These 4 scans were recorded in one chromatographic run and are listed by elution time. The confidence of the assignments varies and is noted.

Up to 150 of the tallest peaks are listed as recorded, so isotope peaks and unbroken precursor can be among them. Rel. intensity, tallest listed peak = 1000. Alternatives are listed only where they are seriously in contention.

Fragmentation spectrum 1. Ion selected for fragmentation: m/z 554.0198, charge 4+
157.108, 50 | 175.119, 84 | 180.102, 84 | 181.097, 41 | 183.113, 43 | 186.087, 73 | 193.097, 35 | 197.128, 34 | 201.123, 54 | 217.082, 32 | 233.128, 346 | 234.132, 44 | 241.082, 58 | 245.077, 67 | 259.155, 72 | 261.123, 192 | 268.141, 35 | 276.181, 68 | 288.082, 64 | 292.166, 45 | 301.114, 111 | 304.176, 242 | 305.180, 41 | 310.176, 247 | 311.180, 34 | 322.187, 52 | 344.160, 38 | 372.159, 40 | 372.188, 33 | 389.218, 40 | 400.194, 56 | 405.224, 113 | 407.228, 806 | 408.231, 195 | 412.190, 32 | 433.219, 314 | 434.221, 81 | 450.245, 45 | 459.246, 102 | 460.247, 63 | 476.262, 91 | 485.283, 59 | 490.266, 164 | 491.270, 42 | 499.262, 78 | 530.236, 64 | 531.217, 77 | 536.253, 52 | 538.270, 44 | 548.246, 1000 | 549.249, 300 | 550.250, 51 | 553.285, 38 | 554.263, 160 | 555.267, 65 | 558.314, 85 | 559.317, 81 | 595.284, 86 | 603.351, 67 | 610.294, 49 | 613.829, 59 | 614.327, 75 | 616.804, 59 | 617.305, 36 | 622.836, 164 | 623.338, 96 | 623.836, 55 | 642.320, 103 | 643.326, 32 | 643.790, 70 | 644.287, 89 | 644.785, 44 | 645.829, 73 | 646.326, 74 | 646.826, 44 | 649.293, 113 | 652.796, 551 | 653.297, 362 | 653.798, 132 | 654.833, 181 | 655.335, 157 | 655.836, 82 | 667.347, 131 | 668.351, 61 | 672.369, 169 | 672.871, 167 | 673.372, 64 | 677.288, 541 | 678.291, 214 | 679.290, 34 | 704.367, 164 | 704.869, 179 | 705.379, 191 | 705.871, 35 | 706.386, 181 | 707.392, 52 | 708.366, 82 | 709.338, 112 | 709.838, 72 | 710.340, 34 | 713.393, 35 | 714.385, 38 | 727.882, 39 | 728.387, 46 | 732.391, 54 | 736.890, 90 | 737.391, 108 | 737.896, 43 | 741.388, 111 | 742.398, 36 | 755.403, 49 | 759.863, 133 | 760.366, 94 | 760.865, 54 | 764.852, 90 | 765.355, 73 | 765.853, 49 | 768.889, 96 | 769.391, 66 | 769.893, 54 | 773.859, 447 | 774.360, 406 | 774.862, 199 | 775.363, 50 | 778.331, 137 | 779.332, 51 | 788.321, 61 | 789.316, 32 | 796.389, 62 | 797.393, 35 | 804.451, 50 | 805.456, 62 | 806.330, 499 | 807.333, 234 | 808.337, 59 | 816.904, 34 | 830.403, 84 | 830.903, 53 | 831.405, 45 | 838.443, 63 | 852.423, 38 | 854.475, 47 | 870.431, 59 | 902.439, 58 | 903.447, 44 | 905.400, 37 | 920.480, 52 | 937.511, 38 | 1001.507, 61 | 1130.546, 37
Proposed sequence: RFEDEEVQRDIEIM[Oxidation]PYK, almost certain
Peak identities: int. ED-CO (217.082), int. PY-CO (233.128), int. PY-CO 13C (234.132), int. ED (245.077), int. PY (261.123), a2 (276.181), y2-H2O (292.166), b2 (304.176), b2 13C (305.180), y2 (310.176), y2 13C (311.180), y3-H2O (389.218), int. QRD (400.194), a3 (405.224), y3 (407.228), y3 13C (408.231), b3 (433.219), b3 13C (434.221), y4-CH4SO (490.266), y4-CH4SO 13C (491.270), int. VQRD (499.262), b4-H2O (530.236), b4-NH3 (531.217), y4-H2O (536.253), b4 (548.246), b4 13C (549.249), b4 13C2 (550.250), b9(2+) (595.284), y5-CH4SO (603.351), y10-CH4SO(2+) (622.836), y10-CH4SO(2+) 13C (623.338), y10-CH4SO(2+) 13C2 (623.836), b10-H2O(2+) (643.790), b10-NH3(2+) (644.287), b10-NH3(2+) 13C (644.785), y10-H2O(2+) (645.829), y10-NH3(2+) (646.326), y10-NH3(2+) 13C (646.826), a5 (649.293), b10(2+) (652.796), b10(2+) 13C (653.297), b10(2+) 13C2 (653.798), y10(2+) (654.833), y10(2+) 13C (655.335), y10(2+) 13C2 (655.836), y5 (667.347), y5 13C (668.351), y11-CH4SO(2+) (672.369), y11-CH4SO(2+) 13C (672.871), y11-CH4SO(2+) 13C2 (673.372), b5 (677.288), b5 13C (678.291), b5 13C2 (679.290), y11(2+) (704.367), y11(2+) 13C (704.869), b11(2+) (709.338), b11(2+) 13C (709.838), b11(2+) 13C2 (710.340), y6-CH4SO (732.391), y12-CH4SO(2+) (736.890), y12-CH4SO(2+) 13C (737.391), y12-CH4SO(2+) 13C2 (737.896), b12-H2O(2+) (764.852), b12-H2O(2+) 13C (765.355), b12-H2O(2+) 13C2 (765.853), y12(2+) (768.889), y12(2+) 13C (769.391), y12(2+) 13C2 (769.893), b12(2+) (773.859), b12(2+) 13C (774.360), b12(2+) 13C2 (774.862), b12(2+) 13C3 (775.363), a6 (778.331), a6 13C (779.332), b6-H2O (788.321), y6 (796.389), y6 13C (797.393), b6 (806.330), b6 13C (807.333), b6 13C2 (808.337), b13(2+) (830.403), b13(2+) 13C (830.903), b13(2+) 13C2 (831.405), b7 (905.400)

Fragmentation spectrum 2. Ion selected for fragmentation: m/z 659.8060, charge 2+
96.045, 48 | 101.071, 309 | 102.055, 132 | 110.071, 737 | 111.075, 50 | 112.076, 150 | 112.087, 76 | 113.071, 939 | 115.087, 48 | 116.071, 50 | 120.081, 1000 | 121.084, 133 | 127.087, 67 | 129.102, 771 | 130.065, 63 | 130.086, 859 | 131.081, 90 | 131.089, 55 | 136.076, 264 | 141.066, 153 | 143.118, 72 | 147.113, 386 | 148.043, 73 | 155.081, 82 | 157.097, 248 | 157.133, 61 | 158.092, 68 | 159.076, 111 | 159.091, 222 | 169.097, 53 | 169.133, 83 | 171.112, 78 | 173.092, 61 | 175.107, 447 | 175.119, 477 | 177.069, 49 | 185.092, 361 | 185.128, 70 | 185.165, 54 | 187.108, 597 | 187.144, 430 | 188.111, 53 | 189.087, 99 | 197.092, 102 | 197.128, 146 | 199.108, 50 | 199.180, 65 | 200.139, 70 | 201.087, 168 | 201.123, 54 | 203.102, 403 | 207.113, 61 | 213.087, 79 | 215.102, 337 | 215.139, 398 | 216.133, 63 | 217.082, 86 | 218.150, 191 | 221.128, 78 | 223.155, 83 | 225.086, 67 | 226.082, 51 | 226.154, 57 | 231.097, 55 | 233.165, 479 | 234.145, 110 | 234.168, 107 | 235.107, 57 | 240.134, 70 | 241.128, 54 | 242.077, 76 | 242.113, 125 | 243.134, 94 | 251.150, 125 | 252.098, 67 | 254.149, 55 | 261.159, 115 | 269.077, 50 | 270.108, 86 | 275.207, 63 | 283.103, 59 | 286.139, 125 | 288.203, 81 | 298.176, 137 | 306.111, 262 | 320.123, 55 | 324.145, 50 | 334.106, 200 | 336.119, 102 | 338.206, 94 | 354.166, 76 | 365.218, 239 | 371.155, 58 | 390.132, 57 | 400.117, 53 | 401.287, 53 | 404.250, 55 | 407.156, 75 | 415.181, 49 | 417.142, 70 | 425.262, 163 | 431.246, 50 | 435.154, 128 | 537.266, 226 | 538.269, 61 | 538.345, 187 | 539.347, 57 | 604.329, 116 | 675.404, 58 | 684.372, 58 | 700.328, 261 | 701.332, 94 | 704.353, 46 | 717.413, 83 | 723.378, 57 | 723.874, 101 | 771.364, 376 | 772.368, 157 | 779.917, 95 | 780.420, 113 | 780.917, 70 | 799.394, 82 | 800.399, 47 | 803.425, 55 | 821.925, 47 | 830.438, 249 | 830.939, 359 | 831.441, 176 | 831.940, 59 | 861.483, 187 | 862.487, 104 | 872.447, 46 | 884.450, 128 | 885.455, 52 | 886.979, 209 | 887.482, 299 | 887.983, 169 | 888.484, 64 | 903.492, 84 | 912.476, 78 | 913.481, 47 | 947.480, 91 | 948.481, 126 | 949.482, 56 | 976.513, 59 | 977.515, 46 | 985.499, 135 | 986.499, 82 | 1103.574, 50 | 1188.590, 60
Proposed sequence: QNGM[Oxidation]FSFSGLSK, about even
Peak identities: a1 (101.071), imm F (120.081), imm F 13C (121.084), y1-H2O (129.102), y1-NH3 (130.086), y1-NH3 13C (131.089), y1 (147.113), y2-H2O (216.133), b2-NH3 (226.082), y2 (234.145), b3-NH3 (283.103), y4 (404.250), y8 (872.447)
Probable second peptide in the scan: TTLTITRPDDWHLHLR/3 at m/z 659.02, with y1 (175.119), b2 (203.102), y2 (288.203), y3 (425.262), y4 (538.345), y5 (675.404), y6 (861.483), y7 (976.513), y9 (1188.590)

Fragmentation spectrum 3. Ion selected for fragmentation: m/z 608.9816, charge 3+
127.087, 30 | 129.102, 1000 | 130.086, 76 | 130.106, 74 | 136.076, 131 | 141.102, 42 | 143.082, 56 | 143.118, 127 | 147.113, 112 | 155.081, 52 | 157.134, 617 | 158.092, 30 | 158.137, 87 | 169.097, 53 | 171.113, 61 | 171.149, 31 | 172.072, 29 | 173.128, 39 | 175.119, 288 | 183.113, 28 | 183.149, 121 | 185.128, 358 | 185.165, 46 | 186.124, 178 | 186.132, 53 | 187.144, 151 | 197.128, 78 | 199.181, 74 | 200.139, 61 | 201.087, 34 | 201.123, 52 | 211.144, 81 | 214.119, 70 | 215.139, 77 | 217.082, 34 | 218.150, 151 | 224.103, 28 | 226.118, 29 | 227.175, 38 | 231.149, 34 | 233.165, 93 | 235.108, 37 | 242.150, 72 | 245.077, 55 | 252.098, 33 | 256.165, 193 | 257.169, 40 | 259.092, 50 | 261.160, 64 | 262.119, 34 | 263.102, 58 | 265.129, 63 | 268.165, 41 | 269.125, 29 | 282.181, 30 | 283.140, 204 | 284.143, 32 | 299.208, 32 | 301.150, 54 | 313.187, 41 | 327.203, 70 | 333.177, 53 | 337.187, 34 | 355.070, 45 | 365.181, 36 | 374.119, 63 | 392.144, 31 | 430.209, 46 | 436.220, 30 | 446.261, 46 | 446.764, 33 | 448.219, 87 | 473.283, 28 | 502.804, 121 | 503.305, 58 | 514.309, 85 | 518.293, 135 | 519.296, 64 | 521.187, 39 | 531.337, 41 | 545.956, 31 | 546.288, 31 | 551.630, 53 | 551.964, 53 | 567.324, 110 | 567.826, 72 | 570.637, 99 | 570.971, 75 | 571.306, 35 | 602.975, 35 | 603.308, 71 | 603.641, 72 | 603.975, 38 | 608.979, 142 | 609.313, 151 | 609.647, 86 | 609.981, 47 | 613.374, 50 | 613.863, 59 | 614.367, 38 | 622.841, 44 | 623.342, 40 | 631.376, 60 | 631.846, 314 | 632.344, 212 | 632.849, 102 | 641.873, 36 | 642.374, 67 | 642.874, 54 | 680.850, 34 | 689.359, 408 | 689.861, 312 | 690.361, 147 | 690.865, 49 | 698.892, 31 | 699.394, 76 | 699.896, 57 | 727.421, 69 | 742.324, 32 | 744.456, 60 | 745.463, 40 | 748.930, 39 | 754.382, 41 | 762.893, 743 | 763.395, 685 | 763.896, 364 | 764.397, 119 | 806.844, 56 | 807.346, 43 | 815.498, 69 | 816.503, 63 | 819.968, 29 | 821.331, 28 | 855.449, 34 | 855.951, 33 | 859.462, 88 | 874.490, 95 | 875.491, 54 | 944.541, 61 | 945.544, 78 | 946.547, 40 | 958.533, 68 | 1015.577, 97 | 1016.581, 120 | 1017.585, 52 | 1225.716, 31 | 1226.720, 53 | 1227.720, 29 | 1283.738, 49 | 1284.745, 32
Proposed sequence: DGKFDEEIFNVSLRR, almost certain
Peak identities: y1-NH3 (158.092), y1 (175.119), b3-H2O (283.140), b3-H2O 13C (284.143), b3 (301.150), int. DEE (374.119), int. FDE (392.144), b4-H2O (430.209), y7(2+) (446.261), y7(2+) 13C (446.764), b4 (448.219), y8(2+) (502.804), y8(2+) 13C (503.305), y4-NH3 (514.309), int. FDEE (521.187), y4 (531.337), y13(3+) (551.630), y13(3+) 13C (551.964), y9(2+) (567.324), y9(2+) 13C (567.826), y14(3+) (570.637), y14(3+) 13C (570.971), y14(3+) 13C2 (571.306), prec-H2O(3+) (602.975), prec-NH3(3+) (603.308), prec-NH3(3+) 13C (603.641), prec-NH3(3+) 13C2 (603.975), prec(3+) (608.979), prec(3+) 13C (609.313), prec(3+) 13C2 (609.647), prec(3+) 13C3 (609.981), y5-NH3 (613.374), y10-H2O(2+) (622.841), y10-H2O(2+) 13C (623.342), y10(2+) (631.846), y10(2+) 13C (632.344), y10(2+) 13C2 (632.849), y11-NH3(2+) (680.850), y11(2+) (689.359), y11(2+) 13C (689.861), y11(2+) 13C2 (690.361), y11(2+) 13C3 (690.865), y6-NH3 (727.421), y12-NH3(2+) (754.382), y12(2+) (762.893), y12(2+) 13C (763.395), y12(2+) 13C2 (763.896), y12(2+) 13C3 (764.397), b7 (821.331), y14(2+) (855.449), y14(2+) 13C (855.951), y7-NH3 (874.490), y7-NH3 13C (875.491)
Probable second peptide in the scan: AIAAVNGPIAEALIGKDAK/3 at m/z 608.02, with y1 (147.113), b2 (185.128), y2 (218.150), b3 (256.165), b4 (327.203), y3 (333.177), y5 (518.293), y6 (631.376), y7 (744.456), y8 (815.498), y9 (944.541), y10 (1015.577), y12 (1225.716)

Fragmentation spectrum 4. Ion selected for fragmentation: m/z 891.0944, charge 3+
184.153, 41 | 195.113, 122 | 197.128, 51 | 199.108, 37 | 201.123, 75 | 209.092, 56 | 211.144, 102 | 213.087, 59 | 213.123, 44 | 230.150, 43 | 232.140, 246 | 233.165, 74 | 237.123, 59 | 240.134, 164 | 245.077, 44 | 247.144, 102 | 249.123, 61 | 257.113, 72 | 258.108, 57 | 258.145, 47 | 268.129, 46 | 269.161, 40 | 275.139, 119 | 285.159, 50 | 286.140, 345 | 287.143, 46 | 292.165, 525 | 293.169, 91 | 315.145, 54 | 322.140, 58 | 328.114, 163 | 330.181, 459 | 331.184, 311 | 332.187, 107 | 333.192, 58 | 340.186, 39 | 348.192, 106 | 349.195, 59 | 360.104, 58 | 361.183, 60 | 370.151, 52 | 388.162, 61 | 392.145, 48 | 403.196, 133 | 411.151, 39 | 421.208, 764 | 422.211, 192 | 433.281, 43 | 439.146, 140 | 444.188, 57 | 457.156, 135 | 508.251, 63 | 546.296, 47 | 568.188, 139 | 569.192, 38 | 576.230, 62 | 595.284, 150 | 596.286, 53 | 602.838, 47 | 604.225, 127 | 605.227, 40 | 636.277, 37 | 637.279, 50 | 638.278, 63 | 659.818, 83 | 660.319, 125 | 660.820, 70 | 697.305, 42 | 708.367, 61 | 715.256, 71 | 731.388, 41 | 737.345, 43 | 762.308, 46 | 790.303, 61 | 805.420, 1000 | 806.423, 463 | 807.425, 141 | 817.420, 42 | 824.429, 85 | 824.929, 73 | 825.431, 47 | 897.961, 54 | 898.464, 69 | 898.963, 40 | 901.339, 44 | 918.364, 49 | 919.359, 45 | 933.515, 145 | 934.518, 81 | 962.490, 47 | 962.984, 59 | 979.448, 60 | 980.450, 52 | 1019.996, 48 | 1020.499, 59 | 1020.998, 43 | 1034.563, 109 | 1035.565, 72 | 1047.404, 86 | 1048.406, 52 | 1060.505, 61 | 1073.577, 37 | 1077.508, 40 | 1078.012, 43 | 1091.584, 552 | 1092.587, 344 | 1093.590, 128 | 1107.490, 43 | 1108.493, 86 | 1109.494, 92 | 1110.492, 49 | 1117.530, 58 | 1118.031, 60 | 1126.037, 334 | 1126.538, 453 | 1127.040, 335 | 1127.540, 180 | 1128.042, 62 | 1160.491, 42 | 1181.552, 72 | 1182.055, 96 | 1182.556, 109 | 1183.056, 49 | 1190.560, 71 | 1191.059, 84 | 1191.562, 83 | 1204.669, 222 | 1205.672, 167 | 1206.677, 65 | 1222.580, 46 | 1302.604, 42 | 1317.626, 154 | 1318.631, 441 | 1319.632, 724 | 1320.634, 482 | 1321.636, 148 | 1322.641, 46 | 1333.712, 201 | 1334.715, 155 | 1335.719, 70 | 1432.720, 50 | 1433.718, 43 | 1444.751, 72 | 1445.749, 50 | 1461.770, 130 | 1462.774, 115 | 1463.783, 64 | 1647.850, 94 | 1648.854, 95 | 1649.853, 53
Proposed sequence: YKEPDDEFWQEIGTKPLSFEGR, almost certain
Peak identities: int. LS (201.123), int. PL (211.144), int. PD (213.087), int. TK (230.150), y2 (232.140), int. KE-H2O (240.134), int. DE (245.077), int. QE (258.108), int. KE (258.145), b2-NH3 (275.139), b2 (292.165), b2 13C (293.169), int. WQ (315.145), int. PDD (328.114), int. LSF-H2O (330.181), int. LSF (348.192), int. DDE (360.104), y3 (361.183), int. DEF (392.145), b3-H2O (403.196), b3 (421.208), b3 13C (422.211), int. WQE (444.188), int. EPDD (457.156), y4 (508.251), y10(2+) (546.296), y5 (595.284), y5 13C (596.286), y11(2+) (602.838), int. PDDEF (604.225), int. PDDEF 13C (605.227), y6 (708.367), y13(2+) (731.388), int. PDDEFW (790.303), y7 (805.420), y7 13C (806.423), y7 13C2 (807.425), y14(2+) (824.429), y14(2+) 13C (824.929), y14(2+) 13C2 (825.431), y15(2+) (897.961), y15(2+) 13C (898.464), y15(2+) 13C2 (898.963), y8 (933.515), y8 13C (934.518), y16(2+) (962.490), y16(2+) 13C (962.984), y17(2+) (1019.996), y17(2+) 13C (1020.499), y17(2+) 13C2 (1020.998), y9 (1034.563), y9 13C (1035.565), y10-H2O (1073.577), y18(2+) (1077.508), y18(2+) 13C (1078.012), y10 (1091.584), y10 13C (1092.587), y10 13C2 (1093.590), y19-NH3(2+) (1117.530), y19-NH3(2+) 13C (1118.031), y19(2+) (1126.037), y19(2+) 13C (1126.538), y19(2+) 13C2 (1127.040), y19(2+) 13C3 (1127.540), y20-H2O(2+) (1181.552), y20-H2O(2+) 13C (1182.055), y20-H2O(2+) 13C2 (1182.556), y20-H2O(2+) 13C3 (1183.056), y20(2+) (1190.560), y20(2+) 13C (1191.059), y20(2+) 13C2 (1191.562), y11 (1204.669), y11 13C (1205.672), y11 13C2 (1206.677), y12 (1333.712), y12 13C (1334.715), y12 13C2 (1335.719), y13-NH3 (1444.751), y13-NH3 13C (1445.749), y13 (1461.770), y13 13C (1462.774), y13 13C2 (1463.783), y14 (1647.850), y14 13C (1648.854), y14 13C2 (1649.853)

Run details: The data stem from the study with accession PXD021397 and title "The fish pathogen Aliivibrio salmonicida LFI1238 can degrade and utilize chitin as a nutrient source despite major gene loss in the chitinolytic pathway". The sample is from Aliivibrio salmonicida LFI1238. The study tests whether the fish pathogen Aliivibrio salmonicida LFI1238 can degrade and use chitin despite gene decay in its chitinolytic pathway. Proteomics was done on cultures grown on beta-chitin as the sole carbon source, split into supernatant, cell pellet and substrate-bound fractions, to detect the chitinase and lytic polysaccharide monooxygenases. Sample conditions: strain: LFI1238; medium: minimal medium with 1% beta-chitin as sole carbon source; time: mid-exponential phase. Protein digestion was performed with trypsin. Mass spectrometer Q Exactive, fragmentation HCD.